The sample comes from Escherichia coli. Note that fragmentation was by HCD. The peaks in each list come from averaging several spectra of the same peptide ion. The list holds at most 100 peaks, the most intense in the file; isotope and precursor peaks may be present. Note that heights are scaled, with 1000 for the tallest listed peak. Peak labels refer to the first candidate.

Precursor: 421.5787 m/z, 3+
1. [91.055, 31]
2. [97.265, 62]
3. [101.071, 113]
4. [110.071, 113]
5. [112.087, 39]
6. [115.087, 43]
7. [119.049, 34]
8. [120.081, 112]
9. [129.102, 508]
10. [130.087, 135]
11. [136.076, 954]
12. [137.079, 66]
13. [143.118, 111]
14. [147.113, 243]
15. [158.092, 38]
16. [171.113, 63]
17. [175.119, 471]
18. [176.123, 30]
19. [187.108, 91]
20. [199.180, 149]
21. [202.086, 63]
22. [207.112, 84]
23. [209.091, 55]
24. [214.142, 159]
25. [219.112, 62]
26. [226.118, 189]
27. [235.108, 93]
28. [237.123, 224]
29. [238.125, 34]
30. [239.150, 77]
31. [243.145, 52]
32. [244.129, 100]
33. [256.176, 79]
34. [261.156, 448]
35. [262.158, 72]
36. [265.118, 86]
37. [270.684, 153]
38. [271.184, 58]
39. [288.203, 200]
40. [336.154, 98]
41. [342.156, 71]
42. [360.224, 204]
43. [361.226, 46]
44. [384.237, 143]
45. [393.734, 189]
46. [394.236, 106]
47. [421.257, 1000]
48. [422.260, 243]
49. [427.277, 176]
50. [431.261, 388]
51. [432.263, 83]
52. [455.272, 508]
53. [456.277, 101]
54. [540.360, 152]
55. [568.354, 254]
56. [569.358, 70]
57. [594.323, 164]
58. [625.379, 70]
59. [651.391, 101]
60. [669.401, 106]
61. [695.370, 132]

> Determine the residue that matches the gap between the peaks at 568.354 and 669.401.
Spacing 101.047 -> threonine (T), residue mass 101.048.

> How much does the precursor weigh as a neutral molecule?
1261.714 Da, calculated as (m/z − 1.00728) × 3.

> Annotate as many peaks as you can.
y1: 147.11
y2: 261.16
y3: 360.22
y4: 431.26
y5: 594.32
y6: 695.37
b2: 256.18
b3: 384.24
b4: 455.27
b5: 568.35
b6: 669.40
y1-H2O: 129.10
y1-NH3: 130.09
y2-H2O: 243.15
y2-NH3: 244.13
b2-NH3: 239.15
b2-NH3++: 120.08
b6-H2O: 651.39
a4: 427.28
a5: 540.36
int. AV-CO: 143.12
int. AV: 171.11
int. YA-CO: 207.11
int. YA: 235.11
int. TY-CO: 237.12
int. TY: 265.12
int. TYA: 336.15
immonium Q: 101.07
immonium R-NH3: 112.09
immonium Y: 136.08
immonium Y M+1: 137.08
int. TY-CO M+1: 238.13
y2 M+1: 262.16
y3 M+1: 361.23
y4 M+1: 432.26
b4 M+1: 456.28
b5 M+1: 569.36

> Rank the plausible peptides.
VRQALTYAVNK, very high, 99%

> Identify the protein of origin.
Dipeptide-binding protein (dppA, P23847), residues 309 to 319.